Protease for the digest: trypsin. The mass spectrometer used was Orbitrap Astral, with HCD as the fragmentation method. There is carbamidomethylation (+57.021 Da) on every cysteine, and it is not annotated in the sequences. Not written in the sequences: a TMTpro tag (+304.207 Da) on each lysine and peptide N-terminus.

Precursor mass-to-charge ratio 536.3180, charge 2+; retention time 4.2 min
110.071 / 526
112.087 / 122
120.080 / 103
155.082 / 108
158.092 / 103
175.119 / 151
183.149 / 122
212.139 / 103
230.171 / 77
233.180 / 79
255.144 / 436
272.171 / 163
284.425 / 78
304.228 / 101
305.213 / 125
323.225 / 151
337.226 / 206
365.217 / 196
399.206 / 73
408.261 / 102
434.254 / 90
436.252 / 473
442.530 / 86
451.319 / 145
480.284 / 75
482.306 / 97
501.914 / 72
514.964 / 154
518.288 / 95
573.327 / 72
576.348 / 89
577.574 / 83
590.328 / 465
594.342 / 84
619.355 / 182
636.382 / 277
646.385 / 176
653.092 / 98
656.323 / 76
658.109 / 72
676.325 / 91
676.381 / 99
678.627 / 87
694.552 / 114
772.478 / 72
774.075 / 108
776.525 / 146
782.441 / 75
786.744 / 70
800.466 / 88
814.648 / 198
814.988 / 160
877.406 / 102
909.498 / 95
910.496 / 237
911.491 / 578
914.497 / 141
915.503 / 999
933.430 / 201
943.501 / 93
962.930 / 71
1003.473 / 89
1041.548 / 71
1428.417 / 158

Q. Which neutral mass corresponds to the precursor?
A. (m/z − 1.00728) × 2 = 1070.621 Da.

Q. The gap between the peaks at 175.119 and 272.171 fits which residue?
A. That is a gap of 97.052, so it matches proline (P) (residue mass 97.053).

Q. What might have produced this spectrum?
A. MPGPLPR
Match probability: 85%

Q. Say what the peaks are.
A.
mz,ion
175.119,y1
272.171,y2
482.306,y4
636.382,y6
436.252,b1
590.328,b3
800.466,b5
158.092,y1-NH3
255.144,y2-NH3
619.355,y6-NH3
408.261,a1
365.217,PGPL internal
112.087,R-NH3 immonium
305.213,whole tag

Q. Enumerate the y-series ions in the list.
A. y1, y2, y4 and y6.

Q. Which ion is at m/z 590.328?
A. m/z 590.328 is labelled b3, which refers to the first 3 residues (MPG), charge 1+.